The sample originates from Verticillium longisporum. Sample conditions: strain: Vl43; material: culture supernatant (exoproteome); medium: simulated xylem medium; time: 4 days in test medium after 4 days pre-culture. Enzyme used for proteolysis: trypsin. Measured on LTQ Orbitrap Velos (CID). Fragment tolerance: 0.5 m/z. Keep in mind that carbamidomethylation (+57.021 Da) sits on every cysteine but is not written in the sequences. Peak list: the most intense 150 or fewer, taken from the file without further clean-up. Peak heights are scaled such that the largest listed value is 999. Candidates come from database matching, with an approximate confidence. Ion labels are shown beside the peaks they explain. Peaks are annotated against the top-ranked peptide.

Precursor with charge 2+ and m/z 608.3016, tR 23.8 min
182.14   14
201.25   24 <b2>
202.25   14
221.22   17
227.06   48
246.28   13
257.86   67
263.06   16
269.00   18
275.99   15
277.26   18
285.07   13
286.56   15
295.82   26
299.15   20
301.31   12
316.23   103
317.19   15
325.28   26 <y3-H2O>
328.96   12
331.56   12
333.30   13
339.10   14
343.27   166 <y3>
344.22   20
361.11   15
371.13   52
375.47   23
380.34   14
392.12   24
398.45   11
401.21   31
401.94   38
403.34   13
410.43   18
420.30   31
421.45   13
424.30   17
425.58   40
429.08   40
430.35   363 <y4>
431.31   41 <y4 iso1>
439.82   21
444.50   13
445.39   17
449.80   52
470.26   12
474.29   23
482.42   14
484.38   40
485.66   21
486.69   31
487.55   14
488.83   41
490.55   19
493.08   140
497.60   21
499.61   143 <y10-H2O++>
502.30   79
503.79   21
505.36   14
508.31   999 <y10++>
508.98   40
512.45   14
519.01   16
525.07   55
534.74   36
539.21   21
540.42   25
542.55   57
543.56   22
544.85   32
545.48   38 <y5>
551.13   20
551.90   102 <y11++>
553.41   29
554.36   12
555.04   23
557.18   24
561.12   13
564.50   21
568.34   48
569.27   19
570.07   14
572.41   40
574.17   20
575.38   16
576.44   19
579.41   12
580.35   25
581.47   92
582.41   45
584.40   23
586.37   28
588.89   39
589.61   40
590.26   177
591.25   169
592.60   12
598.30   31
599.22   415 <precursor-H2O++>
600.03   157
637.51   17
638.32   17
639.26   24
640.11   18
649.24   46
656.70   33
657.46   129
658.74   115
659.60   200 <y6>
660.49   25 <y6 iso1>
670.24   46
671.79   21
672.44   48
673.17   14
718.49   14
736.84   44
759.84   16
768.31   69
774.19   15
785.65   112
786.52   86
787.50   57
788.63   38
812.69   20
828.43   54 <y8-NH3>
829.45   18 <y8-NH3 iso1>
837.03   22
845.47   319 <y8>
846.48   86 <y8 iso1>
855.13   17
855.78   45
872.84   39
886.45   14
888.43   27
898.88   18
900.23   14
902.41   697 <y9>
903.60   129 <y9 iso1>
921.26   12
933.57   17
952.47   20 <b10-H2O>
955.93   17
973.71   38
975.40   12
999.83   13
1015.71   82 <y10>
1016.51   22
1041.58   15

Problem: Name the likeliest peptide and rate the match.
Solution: LSIGGENDSPAR (prob. 99%)

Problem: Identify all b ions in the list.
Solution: b2.

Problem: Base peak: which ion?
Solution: m/z 508.31 is due to y10++, that is, the last 10 residues (IGGENDSPAR), charge 2+.

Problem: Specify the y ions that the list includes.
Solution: y3, y4, y5, y6, y8, y9, y10 and y11.

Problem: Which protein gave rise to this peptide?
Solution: Peptide hydrolase (BN1723_009103, A0A0G4KLM0), residues 285 to 296; number of other genes with the same peptide: 4.